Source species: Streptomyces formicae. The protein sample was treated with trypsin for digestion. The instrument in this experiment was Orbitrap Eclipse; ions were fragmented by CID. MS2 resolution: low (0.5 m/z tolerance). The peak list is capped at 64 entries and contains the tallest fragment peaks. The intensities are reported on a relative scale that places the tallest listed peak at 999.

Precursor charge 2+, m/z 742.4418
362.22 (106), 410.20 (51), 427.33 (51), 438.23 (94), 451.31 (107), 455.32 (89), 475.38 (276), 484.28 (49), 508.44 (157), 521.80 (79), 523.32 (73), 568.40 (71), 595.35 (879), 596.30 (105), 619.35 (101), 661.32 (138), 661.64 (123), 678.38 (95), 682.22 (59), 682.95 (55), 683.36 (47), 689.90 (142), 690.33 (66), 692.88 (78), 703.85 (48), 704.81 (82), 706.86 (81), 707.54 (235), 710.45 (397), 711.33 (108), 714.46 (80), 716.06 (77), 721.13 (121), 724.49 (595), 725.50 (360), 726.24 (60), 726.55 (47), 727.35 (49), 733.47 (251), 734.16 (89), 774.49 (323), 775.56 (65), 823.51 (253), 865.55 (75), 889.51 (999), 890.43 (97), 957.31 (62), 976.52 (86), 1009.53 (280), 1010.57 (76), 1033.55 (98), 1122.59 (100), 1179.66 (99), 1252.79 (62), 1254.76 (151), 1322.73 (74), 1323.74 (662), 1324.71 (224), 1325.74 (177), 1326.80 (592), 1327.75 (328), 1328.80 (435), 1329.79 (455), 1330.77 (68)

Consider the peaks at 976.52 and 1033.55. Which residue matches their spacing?
The observed gap, 57.03, agrees with the residue mass of glycine (G), 57.02.

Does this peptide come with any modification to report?
Yes. On the peptide: a TMTpro tag on the N-terminus and a TMTpro tag on K8.

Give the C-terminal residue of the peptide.
Lysine (K).

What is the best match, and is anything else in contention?
(tmtpro)-GLWIDSGK(tmtpro) - 99%

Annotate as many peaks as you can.
362.22 is b1+; 451.31 is y1+; 475.38 is b2+; 508.44 is y2+; 595.35 is y3+; 596.30 is y3+ isotope; 661.32 is b3+; 710.45 is y4+; 711.33 is y4+ isotope; 733.47 is precursor-H2O++; 774.49 is b4+; 775.56 is b4+ isotope; 823.51 is y5+; 889.51 is b5+; 890.43 is b5+ isotope; 976.52 is b6+; 1009.53 is y6+; 1010.57 is y6+ isotope; 1033.55 is b7+; 1122.59 is y7+

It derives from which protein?
Putative export associated protein (KY5_1895c, A0A291Q601), residues 517 to 524.